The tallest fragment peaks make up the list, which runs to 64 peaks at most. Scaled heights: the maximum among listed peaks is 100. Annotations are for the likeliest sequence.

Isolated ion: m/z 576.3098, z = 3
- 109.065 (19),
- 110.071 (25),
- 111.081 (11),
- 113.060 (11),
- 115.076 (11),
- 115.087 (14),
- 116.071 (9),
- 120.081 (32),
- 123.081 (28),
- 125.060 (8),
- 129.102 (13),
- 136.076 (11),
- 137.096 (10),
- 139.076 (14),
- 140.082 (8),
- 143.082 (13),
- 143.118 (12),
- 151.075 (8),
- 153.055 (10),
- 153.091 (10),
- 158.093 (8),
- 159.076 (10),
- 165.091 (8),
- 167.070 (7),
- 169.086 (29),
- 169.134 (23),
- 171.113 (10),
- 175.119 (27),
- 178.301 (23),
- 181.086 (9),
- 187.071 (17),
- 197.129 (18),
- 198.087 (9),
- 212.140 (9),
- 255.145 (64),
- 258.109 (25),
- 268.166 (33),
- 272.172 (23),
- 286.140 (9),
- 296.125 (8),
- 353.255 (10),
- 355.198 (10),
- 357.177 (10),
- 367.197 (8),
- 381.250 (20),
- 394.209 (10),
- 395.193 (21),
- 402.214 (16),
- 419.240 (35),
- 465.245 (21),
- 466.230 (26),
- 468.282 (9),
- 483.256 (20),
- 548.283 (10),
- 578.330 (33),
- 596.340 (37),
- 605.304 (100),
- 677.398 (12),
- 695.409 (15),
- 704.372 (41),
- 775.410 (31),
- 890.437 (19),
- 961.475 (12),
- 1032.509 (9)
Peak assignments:
m/z 605.304: y5
m/z 255.145: y2-NH3
m/z 704.372: y6
m/z 596.340: b6
m/z 419.240: y3
m/z 578.330: b6-H2O
m/z 268.166: int(PVA)
m/z 120.081: immonium F
m/z 775.410: y7
m/z 175.119: y1
m/z 466.230: b5-NH3
m/z 258.109: int(AAD)
m/z 272.172: y2
m/z 169.134: int(PV-CO)
m/z 395.193: b4-NH3
m/z 465.245: b5-H2O
m/z 381.250: int(PVAL)
m/z 483.256: b5
m/z 890.437: y8
m/z 197.129: int(PV)
m/z 187.071: int(AD)
m/z 402.214: y3-NH3
m/z 695.409: b7
m/z 115.087: int(AA-CO)
m/z 143.082: int(AA)
m/z 961.475: y9
m/z 143.118: int(VA-CO)
m/z 677.398: b7-H2O
m/z 548.283: y4
m/z 355.198: int(SPVA)
m/z 394.209: b4-H2O
m/z 159.076: int(AD-CO)
m/z 171.113: int(VA)
m/z 357.177: int(VAAD)
m/z 198.087: b2-H2O
m/z 286.140: int(DAV)
m/z 1032.509: y10
m/z 158.093: y1-NH3
m/z 296.125: b3-NH3
Putative IDs:
1. QSPVALVAADAVGEFPR: 99%
Mods: none; Formula: C77H123N21O24; Monoisotopic mass: 1725.9050 Da; Mass error: +1.5 ppm; Bond coverage: 12 of 16; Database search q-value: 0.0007; From protein: Carbonic anhydrase (O3P69_006338, A0AAW0U2T6); Position in protein: 219-235; Species: Scylla paramamosain; Neutral mass: 1725.908 Da

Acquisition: Species of origin: Scylla paramamosain. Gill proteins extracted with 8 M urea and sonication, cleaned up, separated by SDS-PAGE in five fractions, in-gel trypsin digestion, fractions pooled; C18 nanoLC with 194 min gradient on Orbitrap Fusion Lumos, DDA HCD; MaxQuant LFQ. The digesting enzyme was trypsin. Instrument and fragmentation method: Orbitrap Fusion Lumos, HCD.